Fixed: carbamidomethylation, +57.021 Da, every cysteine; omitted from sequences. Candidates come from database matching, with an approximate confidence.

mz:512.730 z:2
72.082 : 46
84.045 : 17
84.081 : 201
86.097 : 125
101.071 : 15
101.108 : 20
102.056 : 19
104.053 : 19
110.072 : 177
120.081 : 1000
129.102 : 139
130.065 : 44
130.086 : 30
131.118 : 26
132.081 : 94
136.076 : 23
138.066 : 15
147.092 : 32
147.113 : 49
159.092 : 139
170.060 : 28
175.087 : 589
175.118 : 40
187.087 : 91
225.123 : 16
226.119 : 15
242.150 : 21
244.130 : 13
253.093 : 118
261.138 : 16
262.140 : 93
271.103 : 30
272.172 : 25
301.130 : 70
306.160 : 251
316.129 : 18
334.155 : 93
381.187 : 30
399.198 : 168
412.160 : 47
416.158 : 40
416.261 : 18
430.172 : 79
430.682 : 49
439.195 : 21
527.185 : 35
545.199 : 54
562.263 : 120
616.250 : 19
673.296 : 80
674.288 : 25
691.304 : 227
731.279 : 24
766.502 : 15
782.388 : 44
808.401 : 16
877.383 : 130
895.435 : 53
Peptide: FWEYHDK
Estimated probability: 99%
Monoisotopic mass: 1023.4450 Da; Bonds covered: 6 of 6; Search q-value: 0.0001; Observed mass: 1023.445 Da; Residues the ladder does not order: none
Ions assigned:
  147.11 y1
  262.14 y2
  399.20 y3
  562.26 y4
  691.30 y5
  877.38 y6
  439.20 y6++
  334.16 b2
  129.10 y1-H2O
  130.09 y1-NH3
  244.13 y2-H2O
  381.19 y3-H2O
  673.30 y5-H2O
  430.68 y6-NH3++
  306.16 a2
  253.09 int HD
  301.13 int YH
  316.13 int WE
  412.16 int EYH-H2O
  416.16 int YHD
  430.17 int EYH
  545.20 int EYHD
  616.25 int WEYH
  84.05 imm E-H2O
  84.08 imm K-NH3
  101.11 imm K
  102.06 imm E
  110.07 imm H
  120.08 imm F
  136.08 imm Y
  159.09 imm W

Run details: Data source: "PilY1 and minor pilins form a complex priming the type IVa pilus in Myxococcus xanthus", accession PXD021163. The sample material stems from Myxococcus xanthus DK 1622. The study asks how PilY1 and four minor pilins contribute to type IVa pilus extension in Myxococcus xanthus. Label-free proteomics was used on whole-cell extracts of cells grown on CTT agar and on pull-downs of tagged PilY1.3 or PilW3 against tagged GFP controls, to find interaction partners within the pilus machine. Sample details: strain: DK1622 derivative. Digestion: trypsin. Which instrument? Q Exactive.